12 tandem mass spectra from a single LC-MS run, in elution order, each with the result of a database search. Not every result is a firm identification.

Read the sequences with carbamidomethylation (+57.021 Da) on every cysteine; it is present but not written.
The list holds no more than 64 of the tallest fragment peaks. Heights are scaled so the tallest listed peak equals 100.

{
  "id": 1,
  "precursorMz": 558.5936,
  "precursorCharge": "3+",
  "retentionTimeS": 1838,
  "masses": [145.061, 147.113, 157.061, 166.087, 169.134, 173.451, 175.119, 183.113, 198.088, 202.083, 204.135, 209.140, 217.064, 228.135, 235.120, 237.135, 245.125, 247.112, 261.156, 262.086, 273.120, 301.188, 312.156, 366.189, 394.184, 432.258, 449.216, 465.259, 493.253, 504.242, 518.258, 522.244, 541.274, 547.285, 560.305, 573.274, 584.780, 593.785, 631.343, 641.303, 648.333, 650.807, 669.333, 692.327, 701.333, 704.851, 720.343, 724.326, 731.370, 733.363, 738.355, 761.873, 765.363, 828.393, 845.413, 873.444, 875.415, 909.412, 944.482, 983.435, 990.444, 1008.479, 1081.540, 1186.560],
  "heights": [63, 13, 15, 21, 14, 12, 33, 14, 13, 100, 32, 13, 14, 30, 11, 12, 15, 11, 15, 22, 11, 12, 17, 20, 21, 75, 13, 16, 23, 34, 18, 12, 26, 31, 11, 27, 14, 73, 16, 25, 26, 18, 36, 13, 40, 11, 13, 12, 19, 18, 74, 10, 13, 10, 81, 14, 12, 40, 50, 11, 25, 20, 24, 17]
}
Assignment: ASGAGGQHVNM(ox)TDSAVR
Probability: 85%
Molecular formula: C65H108N24O26S; Calculated mass: 1672.7587 Da
Peaks accounted for: 845.413 y8-CH4SO; 432.258 y4; 944.482 y9-CH4SO; 909.412 y8; 175.119 y1; 547.285 y5; 573.274 y10++; 541.274 y10-CH4SO++; 648.333 y6; 1081.540 y10-CH4SO; 1008.479 y9; 731.370 y7-CH4SO; 198.088 b3-H2O; 765.363 b9
Likely co-fragmented peptide: GAVM(ox)NPVDHPHGGGEGK [z=3] - 147.113 y1; 204.135 y2; 228.135 b3; 504.242 y6; 641.303 y7; 738.355 y8; 875.415 y9; 990.444 y10; 1186.560 y12

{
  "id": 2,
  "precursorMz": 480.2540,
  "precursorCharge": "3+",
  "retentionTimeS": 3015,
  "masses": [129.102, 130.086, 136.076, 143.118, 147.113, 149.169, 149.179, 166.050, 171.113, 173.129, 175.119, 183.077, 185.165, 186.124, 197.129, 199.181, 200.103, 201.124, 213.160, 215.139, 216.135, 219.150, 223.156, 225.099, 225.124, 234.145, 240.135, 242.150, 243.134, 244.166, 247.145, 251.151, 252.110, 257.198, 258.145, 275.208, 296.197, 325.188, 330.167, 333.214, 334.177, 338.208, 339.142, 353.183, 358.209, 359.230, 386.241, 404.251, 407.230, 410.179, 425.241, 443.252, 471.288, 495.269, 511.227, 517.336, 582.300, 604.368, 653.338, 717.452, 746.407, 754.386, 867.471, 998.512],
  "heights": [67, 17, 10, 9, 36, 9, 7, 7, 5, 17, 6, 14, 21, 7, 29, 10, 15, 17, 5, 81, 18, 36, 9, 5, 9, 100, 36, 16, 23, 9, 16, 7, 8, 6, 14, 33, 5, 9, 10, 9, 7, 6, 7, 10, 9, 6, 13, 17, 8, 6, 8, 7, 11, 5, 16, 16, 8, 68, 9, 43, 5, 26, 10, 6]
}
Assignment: AQAGIMITASHNPK
Probability: 99%
Molecular formula: C61H103N19O19S; Calculated mass: 1437.7398 Da
Peaks accounted for: 129.102 y1-H2O; 147.113 y1; 754.386 y7; 130.086 y1-NH3; 200.103 b2; 183.077 b2-NH3; 867.471 y8; 653.338 y6; 358.209 y3; 244.166 y2; 582.300 y5; 998.512 y9; 495.269 y4

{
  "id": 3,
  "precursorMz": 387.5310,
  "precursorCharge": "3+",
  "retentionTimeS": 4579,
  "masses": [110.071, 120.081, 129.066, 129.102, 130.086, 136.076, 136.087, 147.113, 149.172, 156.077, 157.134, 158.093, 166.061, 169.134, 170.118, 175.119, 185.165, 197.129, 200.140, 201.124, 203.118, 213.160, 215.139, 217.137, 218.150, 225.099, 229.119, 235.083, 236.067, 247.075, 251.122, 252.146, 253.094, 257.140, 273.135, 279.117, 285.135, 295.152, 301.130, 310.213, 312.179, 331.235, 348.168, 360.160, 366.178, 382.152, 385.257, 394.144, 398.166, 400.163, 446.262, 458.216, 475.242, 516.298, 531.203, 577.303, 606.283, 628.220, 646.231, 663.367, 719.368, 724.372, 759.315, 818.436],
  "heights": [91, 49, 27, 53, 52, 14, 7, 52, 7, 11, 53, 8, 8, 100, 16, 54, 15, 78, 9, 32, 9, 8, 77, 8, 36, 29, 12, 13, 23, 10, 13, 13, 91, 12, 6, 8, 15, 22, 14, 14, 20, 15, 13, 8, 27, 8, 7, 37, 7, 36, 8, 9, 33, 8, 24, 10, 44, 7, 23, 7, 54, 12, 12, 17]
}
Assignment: ALDHFMDLAK
Probability: 99%
Molecular formula: C52H81N13O15S; Calculated mass: 1159.5696 Da
Peaks accounted for: 110.071 immonium H; 129.102 y1-H2O; 157.134 a2; 130.086 y1-NH3; 147.113 y1; 120.081 immonium F; 394.144 int. FMD; 400.163 int. DHF; 218.150 y2; 201.124 y2-NH3; 366.178 int. LDH; 531.203 int. DHFM; 331.235 y3; 724.372 y6; 577.303 y5; 200.140 y2-H2O; 446.262 y4; 360.160 int. MDL
Likely co-fragmented peptide: EIPVLMYHR [z=3] - 175.119 y1; 312.179 y2; 475.242 y3; 606.283 y4; 719.368 y5; 818.436 y6

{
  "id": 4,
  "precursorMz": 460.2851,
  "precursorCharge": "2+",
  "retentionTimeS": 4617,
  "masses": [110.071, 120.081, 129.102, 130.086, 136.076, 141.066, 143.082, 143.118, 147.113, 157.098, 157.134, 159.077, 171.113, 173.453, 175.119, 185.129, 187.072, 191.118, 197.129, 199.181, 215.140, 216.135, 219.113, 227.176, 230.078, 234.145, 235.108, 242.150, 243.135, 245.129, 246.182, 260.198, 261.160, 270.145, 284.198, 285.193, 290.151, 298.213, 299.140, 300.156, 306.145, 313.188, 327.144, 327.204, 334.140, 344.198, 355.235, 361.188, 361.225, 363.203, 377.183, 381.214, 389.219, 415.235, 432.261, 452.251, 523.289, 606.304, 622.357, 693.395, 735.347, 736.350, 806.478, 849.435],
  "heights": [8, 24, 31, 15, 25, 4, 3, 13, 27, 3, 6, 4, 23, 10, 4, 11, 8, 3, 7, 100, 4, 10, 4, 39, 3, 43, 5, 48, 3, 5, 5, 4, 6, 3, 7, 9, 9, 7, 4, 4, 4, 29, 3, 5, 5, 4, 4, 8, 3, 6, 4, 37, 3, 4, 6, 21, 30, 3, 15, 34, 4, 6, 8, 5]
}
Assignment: ILAVAAFSK
Probability: 99%
Molecular formula: C44H74N10O11; Calculated mass: 918.5539 Da
Peaks accounted for: 199.181 a2; 242.150 int. AVA; 234.145 y2; 227.176 b2; 381.214 y3; 693.395 y7; 129.102 y1-H2O; 523.289 y5; 313.188 int. AVAA; 147.113 y1; 120.081 immonium F; 171.113 int. AV; 452.251 y4; 130.086 y1-NH3; 622.357 y6; 143.118 int. AV-CO; 185.129 int. LA; 216.135 y2-H2O; 290.151 int. AAF; 806.478 y8; 284.198 int. LAV; 298.213 b3; 157.134 int. LA-CO; 363.203 y3-H2O; 235.108 int. FS; 219.113 int. AF; 306.145 int. AFS; 377.183 int. AAFS; 355.235 int. LAVA; 389.219 int. VAAF; 191.118 int. AF-CO; 143.082 int. AA

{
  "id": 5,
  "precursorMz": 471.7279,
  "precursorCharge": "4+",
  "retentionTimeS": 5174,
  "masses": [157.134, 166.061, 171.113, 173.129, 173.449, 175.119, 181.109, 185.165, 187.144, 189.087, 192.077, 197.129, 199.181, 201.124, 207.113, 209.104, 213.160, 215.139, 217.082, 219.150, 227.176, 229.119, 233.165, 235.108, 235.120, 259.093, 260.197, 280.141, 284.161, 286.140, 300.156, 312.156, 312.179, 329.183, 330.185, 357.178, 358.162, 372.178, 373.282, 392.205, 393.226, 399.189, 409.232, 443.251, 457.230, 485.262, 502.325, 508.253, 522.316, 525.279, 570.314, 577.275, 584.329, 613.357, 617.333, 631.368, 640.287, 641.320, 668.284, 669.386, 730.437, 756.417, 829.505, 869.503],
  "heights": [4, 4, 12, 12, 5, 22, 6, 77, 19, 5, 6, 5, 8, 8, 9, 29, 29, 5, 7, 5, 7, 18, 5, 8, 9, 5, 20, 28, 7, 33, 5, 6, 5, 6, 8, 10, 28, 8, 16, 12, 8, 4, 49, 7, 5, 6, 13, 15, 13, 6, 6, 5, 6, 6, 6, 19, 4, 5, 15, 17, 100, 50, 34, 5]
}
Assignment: AHAIDCMDTISFLPHR
Probability: 99%
Molecular formula: C81H126N24O24S2; Calculated mass: 1882.8818 Da
Peaks accounted for: 756.417 y6; 409.232 y3; 209.104 b2; 280.141 b3; 175.119 y1; 669.386 y5; 508.253 b5; 668.284 b6; 522.316 y4; 392.205 y3-NH3; 393.226 b4; 181.109 a2; 869.503 y7; 312.179 y2; 300.156 int. AID; 640.287 a6

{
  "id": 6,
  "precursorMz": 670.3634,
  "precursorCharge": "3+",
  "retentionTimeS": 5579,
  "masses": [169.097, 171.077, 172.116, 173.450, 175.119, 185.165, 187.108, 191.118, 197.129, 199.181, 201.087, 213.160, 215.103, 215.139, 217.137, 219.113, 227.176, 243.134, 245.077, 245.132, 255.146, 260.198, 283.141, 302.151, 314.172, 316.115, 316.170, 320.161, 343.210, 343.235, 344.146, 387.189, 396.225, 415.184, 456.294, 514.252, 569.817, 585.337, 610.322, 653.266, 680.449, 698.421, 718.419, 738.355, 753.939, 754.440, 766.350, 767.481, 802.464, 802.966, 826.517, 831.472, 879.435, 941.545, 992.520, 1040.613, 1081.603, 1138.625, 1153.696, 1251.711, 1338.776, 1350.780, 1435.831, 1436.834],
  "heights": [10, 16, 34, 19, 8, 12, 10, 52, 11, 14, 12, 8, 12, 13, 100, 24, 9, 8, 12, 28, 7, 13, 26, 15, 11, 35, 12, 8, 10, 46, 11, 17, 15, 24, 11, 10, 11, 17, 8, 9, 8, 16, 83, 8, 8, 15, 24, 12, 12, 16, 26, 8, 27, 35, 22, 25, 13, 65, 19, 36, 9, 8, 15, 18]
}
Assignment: MLAEDVVIGGEQSGHIILK
Probability: 50%
Alternatives: MIAEDVVIGGEQSGHIILK (50%)
Mass alone cannot separate the I and L versions.
Peaks accounted for (first sequence): 217.137 a2; 1138.625 y11; 1251.711 y12; 316.115 int. AED; 245.132 b2; 415.184 int. AEDV; 260.198 y2; 1081.603 y10; 767.481 y7; 316.170 b3; 569.817 y11++; 314.172 int. LAE; 344.146 int. EDV; 1350.780 y13; 680.449 y6
Likely co-fragmented peptide: AFTSPAPGQLVDKIEIAPR [z=3] - 175.119 y1; 219.113 b2; 320.161 b3; 343.210 y3; 456.294 y4; 585.337 y5; 698.421 y6; 826.517 y7; 941.545 y8; 1040.613 y9; 1153.696 y10; 1338.776 y12; 1435.831 y13

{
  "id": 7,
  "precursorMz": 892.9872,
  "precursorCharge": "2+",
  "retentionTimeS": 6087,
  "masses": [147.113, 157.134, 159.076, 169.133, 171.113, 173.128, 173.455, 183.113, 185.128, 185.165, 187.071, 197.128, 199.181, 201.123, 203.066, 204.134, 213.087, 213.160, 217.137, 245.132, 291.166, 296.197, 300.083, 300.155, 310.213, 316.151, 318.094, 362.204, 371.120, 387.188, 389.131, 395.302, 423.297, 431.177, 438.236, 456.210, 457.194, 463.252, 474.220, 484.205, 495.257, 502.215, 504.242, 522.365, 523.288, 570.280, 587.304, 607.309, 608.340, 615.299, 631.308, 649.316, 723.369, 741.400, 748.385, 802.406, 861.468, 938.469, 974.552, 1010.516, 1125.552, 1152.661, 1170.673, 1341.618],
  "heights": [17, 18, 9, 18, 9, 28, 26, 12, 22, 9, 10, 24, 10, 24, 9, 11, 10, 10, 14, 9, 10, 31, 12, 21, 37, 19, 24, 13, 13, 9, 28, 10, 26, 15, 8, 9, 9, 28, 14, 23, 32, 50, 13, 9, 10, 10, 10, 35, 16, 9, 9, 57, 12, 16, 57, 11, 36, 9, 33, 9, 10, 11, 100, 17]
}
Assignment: IADSDLPVLIVGETGTGK
Probability: 99%
Molecular formula: C78H133N19O28; Calculated mass: 1783.9567 Da
Peaks accounted for: 1170.673 y12; 748.385 y8; 649.316 y7; 502.215 b5; 310.213 int. LPV; 861.468 y9; 974.552 y10; 389.131 int. ADSD; 463.252 y5; 423.297 int. LPVL; 318.094 int. DSD; 197.128 int. PV; 484.205 b5-H2O; 185.128 b2; 300.155 b3; 316.151 int. SDL; 169.133 int. PV-CO; 157.134 a2; 147.113 y1; 431.177 int. DSDL; 474.220 a5; 362.204 y4; 300.083 int. DSD-H2O; 204.134 y2; 1152.661 y12-H2O; 187.071 int. AD; 587.304 a6; 213.160 int. VL; 631.308 y7-H2O; 185.165 int. VL-CO; 387.188 b4; 159.076 int. TG; 615.299 b6; 203.066 int. DS; 522.365 int. PVLIV

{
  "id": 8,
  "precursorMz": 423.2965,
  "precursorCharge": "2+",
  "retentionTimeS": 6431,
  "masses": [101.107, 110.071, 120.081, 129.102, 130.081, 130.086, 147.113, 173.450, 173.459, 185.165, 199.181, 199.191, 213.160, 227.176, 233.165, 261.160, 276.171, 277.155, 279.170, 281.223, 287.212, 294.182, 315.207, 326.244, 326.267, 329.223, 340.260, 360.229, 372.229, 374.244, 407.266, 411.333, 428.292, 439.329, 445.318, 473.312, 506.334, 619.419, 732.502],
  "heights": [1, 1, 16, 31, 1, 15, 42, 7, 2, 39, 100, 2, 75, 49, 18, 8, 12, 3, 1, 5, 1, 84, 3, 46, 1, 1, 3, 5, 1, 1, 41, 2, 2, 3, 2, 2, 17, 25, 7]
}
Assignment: IILVLFK
Probability: 45%
Alternatives: ILLVLFK (45%)
Mass alone cannot separate the I and L versions.
Peaks accounted for (first sequence): 199.181 a2; 294.182 y2; 213.160 int. LV; 227.176 b2; 326.244 int. ILV; 147.113 y1; 407.266 y3; 185.165 int. LV-CO; 129.102 y1-H2O; 619.419 y5; 233.165 int. LF-CO; 506.334 y4; 120.081 immonium F; 130.086 y1-NH3; 276.171 y2-H2O; 261.160 int. LF; 732.502 y6; 360.229 int. VLF; 340.260 b3; 277.155 y2-NH3; 439.329 b4; 411.333 a4; 473.312 int. LVLF; 101.107 immonium K

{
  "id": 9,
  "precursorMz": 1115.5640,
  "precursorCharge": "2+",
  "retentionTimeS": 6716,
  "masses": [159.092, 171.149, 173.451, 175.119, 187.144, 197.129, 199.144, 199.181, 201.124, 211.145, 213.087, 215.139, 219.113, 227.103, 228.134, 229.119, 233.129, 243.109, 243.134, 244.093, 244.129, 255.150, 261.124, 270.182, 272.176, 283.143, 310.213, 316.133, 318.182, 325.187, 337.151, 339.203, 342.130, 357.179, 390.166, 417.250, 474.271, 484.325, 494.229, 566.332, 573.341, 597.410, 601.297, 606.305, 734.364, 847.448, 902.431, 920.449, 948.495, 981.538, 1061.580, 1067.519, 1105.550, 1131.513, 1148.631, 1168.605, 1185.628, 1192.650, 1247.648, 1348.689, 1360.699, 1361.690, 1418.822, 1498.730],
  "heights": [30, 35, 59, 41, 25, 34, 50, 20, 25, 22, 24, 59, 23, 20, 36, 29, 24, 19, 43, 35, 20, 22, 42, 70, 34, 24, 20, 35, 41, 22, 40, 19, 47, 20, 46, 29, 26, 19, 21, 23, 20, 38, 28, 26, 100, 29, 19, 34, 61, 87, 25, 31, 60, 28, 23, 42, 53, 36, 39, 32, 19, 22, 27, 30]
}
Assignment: VVAFVGVGDAAIFGGNYVEAM(ox)K
Probability: 90%
Molecular formula: C102H156N24O30S; Calculated mass: 2229.1140 Da
Peaks accounted for: 270.182 b3; 199.144 b2; 171.149 a2; 920.449 y9-CH4SO; 1067.519 y10-CH4SO; 417.250 b4; 1131.513 y10; 494.229 y4; 573.341 b6

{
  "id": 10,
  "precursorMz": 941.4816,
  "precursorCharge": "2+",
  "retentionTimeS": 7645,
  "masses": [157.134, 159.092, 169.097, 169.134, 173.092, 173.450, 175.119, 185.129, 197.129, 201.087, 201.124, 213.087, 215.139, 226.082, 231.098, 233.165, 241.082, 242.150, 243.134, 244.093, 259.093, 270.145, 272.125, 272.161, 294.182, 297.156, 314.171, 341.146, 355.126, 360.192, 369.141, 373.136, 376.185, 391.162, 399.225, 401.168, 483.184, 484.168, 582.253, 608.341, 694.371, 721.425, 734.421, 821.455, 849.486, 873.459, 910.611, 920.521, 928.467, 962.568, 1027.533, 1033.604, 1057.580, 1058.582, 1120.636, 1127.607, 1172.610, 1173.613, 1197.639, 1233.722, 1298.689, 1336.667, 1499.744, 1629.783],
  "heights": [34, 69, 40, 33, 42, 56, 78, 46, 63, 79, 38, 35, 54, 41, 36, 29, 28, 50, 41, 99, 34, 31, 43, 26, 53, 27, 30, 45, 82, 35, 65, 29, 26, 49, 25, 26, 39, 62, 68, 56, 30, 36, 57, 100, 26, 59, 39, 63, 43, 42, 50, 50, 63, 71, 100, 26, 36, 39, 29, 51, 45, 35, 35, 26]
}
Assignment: EENEFLSALQINSIFK
Probability: 99%
Molecular formula: C85H132N20O28; Calculated mass: 1880.9520 Da
Peaks accounted for: 1120.636 y10; 355.126 b3-H2O; 484.168 b4-H2O; 608.341 y5; 294.182 y2; 1233.722 y11; 1033.604 y9; 391.162 int. NEF; 962.568 y8; 231.098 a2; 721.425 y6; 259.093 b2; 373.136 b3; 241.082 b2-H2O; 849.486 y7; 272.161 int. LSA

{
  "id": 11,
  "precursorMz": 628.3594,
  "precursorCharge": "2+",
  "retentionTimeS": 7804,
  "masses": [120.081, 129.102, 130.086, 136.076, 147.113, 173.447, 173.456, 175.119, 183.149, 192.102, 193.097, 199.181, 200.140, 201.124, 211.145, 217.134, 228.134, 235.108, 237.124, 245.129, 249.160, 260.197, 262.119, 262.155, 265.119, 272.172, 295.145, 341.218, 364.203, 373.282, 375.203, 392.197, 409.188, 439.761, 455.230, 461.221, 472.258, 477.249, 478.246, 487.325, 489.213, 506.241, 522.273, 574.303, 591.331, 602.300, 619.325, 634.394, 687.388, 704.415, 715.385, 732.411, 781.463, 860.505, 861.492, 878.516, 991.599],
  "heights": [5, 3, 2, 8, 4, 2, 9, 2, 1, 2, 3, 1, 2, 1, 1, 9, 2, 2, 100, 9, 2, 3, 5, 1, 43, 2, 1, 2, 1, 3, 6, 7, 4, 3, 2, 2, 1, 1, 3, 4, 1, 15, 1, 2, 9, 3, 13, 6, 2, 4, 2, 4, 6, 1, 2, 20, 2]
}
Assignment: TYIPFFNLLK
Probability: 99%
Molecular formula: C64H94N12O14; Calculated mass: 1254.7012 Da
Peaks accounted for: 237.124 a2; 265.119 b2; 878.516 y7; 506.241 int. PFFN; 619.325 int. PFFNL; 217.134 int. PF-CO; 245.129 int. PF; 136.076 immonium Y; 392.197 int. PFF; 781.463 y6; 375.203 int. FNL; 634.394 y5; 262.119 int. FN; 120.081 immonium F; 487.325 y4; 732.411 int. PFFNLL; 147.113 y1; 409.188 int. FFN; 129.102 y1-H2O; 260.197 y2; 373.282 y3; 439.761 y7++; 991.599 y8; 228.134 int. NL; 130.086 y1-NH3; 341.218 int. NLL; 861.492 y7-NH3; 200.140 int. NL-CO; 522.273 int. FFNL; 295.145 int. FF; 211.145 int. IP; 183.149 int. IP-CO

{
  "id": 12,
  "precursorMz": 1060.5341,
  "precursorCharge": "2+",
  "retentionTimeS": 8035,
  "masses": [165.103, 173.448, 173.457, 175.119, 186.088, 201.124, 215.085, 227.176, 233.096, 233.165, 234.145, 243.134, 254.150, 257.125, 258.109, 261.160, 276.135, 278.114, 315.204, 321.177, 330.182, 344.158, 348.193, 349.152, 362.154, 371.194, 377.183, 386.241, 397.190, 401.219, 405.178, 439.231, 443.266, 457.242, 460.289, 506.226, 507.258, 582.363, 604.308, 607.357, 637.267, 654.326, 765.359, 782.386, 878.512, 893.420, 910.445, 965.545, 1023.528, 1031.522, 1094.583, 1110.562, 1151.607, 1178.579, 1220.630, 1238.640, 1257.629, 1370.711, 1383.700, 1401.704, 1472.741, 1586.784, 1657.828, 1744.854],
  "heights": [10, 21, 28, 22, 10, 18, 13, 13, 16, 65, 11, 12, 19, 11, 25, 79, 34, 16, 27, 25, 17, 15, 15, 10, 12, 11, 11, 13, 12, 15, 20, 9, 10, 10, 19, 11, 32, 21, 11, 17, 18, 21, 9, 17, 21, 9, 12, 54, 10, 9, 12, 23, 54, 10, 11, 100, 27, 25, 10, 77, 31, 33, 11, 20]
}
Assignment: MTFQEIIFSLQQFWSSK
Probability: 99%
Molecular formula: C100H146N22O27S; Calculated mass: 2119.0448 Da
Peaks accounted for: 507.258 y4; 1257.629 y10; 321.177 y3; 1370.711 y11; 1110.562 y9; 654.326 y5; 405.178 int. FQE; 637.267 b5; 782.386 y6; 330.182 int. IFS-H2O; 233.096 b2; 348.193 int. IFS; 215.085 b2-H2O; 362.154 b3-H2O; 910.445 y7; 371.194 int. QEI; 377.183 int. TFQ; 506.226 int. TFQE; 234.145 y2; 1023.528 y8; 457.242 int. SLQQ; 765.359 y6-NH3; 893.420 y7-NH3
Likely co-fragmented peptide: LFISANAYSGESGTIFSVVR [z=2] - 175.119 y1; 261.160 b2; 460.289 y4; 607.357 y5; 878.512 y8; 965.545 y9; 1094.583 y10; 1151.607 y11; 1238.640 y12; 1401.704 y13; 1472.741 y14; 1586.784 y15; 1657.828 y16; 1744.854 y17

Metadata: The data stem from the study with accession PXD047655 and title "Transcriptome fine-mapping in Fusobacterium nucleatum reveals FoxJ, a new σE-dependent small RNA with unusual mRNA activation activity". Organism(s): Fusobacterium nucleatum subsp. nucleatum ATCC 23726. Sample details: strain: ATCC 23726; material: cells; genome: NZ_CP028109.1. The digestion used trypsin. Spectra from Orbitrap Fusion, fragmentation method HCD.